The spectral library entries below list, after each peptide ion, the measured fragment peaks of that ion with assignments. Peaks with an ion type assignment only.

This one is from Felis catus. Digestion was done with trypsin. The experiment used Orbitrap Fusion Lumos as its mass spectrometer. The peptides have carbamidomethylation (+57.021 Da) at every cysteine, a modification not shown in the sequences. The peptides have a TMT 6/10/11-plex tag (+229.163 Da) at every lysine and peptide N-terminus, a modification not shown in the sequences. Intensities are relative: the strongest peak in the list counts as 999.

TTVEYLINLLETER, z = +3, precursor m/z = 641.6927
(102.054,92) <Imm-E>
(136.075,591) <Imm-Y>
(175.118,292) <y1>
(230.169,444) <tag ion>
(405.208,142) <y3>
(432.265,104) <b2>
(516.239,70) <y4-18>
(531.335,134) <b3>
(534.251,248) <y4>
(647.334,514) <y5>
(660.374,934) <b4>
(760.418,249) <y6>
(795.444,104) <a5>
(823.438,999) <b5>
(857.429,115) <y7-17>
(874.459,623) <y7>
(936.521,515) <b6>
Confidence: 0.99

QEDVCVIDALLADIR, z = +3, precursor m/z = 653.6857
(101.071,29) <Imm-Q>
(102.055,28) <Imm-E>
(133.042,312) <Imm-C(cam)>
(157.133,27) <internal AL-28>
(158.092,22) <y1-17>
(175.118,193) <y1>
(185.127,27) <internal AL>
(201.122,78) <internal ID-28>
(229.118,112) <internal ID>
(230.169,154) <tag ion>
(232.111,62) <internal VC-28>
(260.106,38) <internal VC>
(271.176,52) <y2-17>
(288.202,999) <y2>
(300.154,180) <internal IDA>
(328.184,44) <internal VID>
(358.228,59) <b1>
(403.228,90) <y3>
(413.238,31) <internal IDAL>
(474.266,196) <y4>
(487.271,97) <b2>
(488.216,37) <internal CVID>
(587.350,281) <y5>
(602.297,734) <b3>
(700.433,247) <y6>
(701.365,596) <b4>
(771.472,331) <y7>
(833.400,115) <a5>
(861.395,935) <b5>
(886.496,583) <y8>
(932.467,83) <a6>
(960.463,570) <b6>
(999.579,268) <y9>
(1098.644,93) <y10>
(1188.573,75) <b8>
(1259.606,53) <b9>
Confidence: 0.99

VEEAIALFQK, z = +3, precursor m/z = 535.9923
(101.070,17) <Imm-Q>
(120.080,372) <Imm-F>
(157.133,32) <internal AI-28>
(185.128,21) <internal AI>
(230.169,144) <tag ion>
(233.164,63) <internal LF-28>
(244.156,40) <y2-17(2+)>
(252.670,21) <y2(2+)>
(261.159,22) <internal LF>
(276.133,45) <internal FQ>
(301.243,16) <a1>
(317.691,48) <y3-17(2+)>
(326.204,68) <y3(2+)>
(329.238,42) <b1>
(359.246,12) <y1-17>
(376.275,562) <y1>
(458.280,53) <b2>
(486.322,44) <y2-18>
(487.307,203) <y2-17>
(504.333,619) <y2>
(559.328,34) <a3>
(587.323,243) <b3>
(630.365,55) <y9-18(2+)>
(634.375,37) <y3-17>
(640.349,25) <b4-18>
(651.401,616) <y3>
(658.360,979) <b4>
(743.448,69) <a5>
(764.485,157) <y4>
(771.443,677) <b5>
(814.485,27) <a6>
(835.523,102) <y5>
(842.480,999) <b6>
(927.572,18) <a7>
(955.564,210) <b7>
Confidence: 0.99

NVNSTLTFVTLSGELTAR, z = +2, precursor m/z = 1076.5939
(120.080,69) <Imm-F>
(175.118,276) <y1>
(230.169,999) <tag ion>
(246.154,93) <y2>
(316.216,129) <a1>
(330.175,98) <y3-17>
(344.212,621) <b1>
(415.284,307) <a2>
(443.279,270) <b2>
(460.285,118) <y4>
(557.323,330) <b3>
(644.354,220) <b4>
(728.375,85) <b5-17>
(733.379,142) <y7>
(745.400,250) <b5>
(858.483,212) <b6>
(947.505,180) <y9>
(959.531,322) <b7>
(1046.579,146) <y10>
(1067.585,153) <parent-18(2+)>
(1068.078,351) <parent-17(2+)>
(1106.600,117) <b8>
(1193.640,120) <y11>
(1294.692,323) <y12>
(1407.774,111) <y13>
(1595.863,173) <y15>
(1692.891,103) <b14>
(1709.905,136) <y16>
Confidence: 0.99